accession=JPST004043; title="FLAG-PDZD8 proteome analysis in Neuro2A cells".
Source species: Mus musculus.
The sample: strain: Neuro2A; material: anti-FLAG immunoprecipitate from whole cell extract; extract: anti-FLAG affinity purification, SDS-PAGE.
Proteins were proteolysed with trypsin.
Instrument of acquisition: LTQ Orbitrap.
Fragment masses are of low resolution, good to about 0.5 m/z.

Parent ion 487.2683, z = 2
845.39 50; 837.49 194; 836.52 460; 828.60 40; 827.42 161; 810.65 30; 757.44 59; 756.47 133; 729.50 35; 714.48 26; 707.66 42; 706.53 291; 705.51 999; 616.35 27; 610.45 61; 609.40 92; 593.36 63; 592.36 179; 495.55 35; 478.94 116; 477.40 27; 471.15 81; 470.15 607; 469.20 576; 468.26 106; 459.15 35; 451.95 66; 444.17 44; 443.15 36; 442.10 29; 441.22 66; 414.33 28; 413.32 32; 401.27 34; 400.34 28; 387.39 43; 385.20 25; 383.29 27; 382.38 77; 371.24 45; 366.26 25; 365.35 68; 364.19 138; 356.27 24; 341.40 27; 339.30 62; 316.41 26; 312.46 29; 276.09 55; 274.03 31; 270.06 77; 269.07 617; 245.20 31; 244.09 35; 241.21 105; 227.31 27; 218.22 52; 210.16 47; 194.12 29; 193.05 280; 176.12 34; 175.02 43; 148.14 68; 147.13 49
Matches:
* HMILNFAK | high, 99%
Modified residues: none
Formula: C45H72N12O10S
Theoretical neutral mass: 972.5215 Da
Precursor mass error: +0.6 ppm
Bond coverage: 6 of 7
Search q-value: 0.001
Precursor neutral mass: 972.522 Da
Labelled peaks:
y6 705.51
b2 269.07
y7 836.52
y6 M+1 706.53
y7 M+1 837.49
y5 592.36
b7 827.42
b3-H2O 364.19
b6 756.47
a2 241.21
b5 609.40
b3 382.38
y5 M+1 593.36
b6 M+1 757.44
y2 218.22
y1 147.13
b7 M+1 828.60
b4-H2O 477.40
b3 M+1 383.29